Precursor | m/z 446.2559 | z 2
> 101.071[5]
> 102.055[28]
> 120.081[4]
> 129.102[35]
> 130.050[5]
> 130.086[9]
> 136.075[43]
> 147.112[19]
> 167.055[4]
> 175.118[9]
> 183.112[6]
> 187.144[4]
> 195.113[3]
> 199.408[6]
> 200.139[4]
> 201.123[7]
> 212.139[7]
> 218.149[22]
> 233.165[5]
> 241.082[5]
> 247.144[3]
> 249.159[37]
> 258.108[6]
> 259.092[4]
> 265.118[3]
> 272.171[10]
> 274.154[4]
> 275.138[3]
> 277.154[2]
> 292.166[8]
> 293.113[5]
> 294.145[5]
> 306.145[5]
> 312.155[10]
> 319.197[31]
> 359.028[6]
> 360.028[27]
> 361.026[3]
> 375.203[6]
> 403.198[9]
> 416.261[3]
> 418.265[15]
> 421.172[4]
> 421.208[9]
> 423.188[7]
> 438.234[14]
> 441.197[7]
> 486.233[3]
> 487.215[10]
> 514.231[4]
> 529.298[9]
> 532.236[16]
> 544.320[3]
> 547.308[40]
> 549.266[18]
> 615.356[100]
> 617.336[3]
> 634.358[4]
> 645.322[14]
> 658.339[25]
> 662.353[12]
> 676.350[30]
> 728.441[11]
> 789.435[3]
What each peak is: 101.071 imm Q, 136.075 imm Y, 175.118 y1, 249.159 a2, 277.154 b2, 416.261 y3, 544.320 y4, 615.356 y5, 728.441 y6
Top candidate: YIAQLQR (95%)
Theoretical neutral mass: 890.4974 Da | Error: -0.2 ppm | Intensity explained: 27% | Bond coverage: 5 of 6 | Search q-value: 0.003 | Protein: Putative mitochondrial import receptor subunit tom40 (G4VRE1) | Species: Schistosoma mansoni
Probable co-eluting peptide: KYEQLEEVTAK [z=3] - 147.112 y1, 218.149 y2, 292.166 b2, 319.197 y3, 418.265 y4, 421.208 b3, 547.308 y5, 549.266 b4, 662.353 b5, 676.350 y6, 789.435 y7

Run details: This sample is of Schistosoma mansoni origin. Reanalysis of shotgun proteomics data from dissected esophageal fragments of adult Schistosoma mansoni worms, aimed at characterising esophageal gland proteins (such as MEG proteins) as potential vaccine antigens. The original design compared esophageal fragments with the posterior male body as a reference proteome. Sample conditions: material: esophageal fragment of adult worm; time: adult, 45 days after mouse infection. The enzyme used for digestion was trypsin. What were the spectra measured on? Q Exactive HF.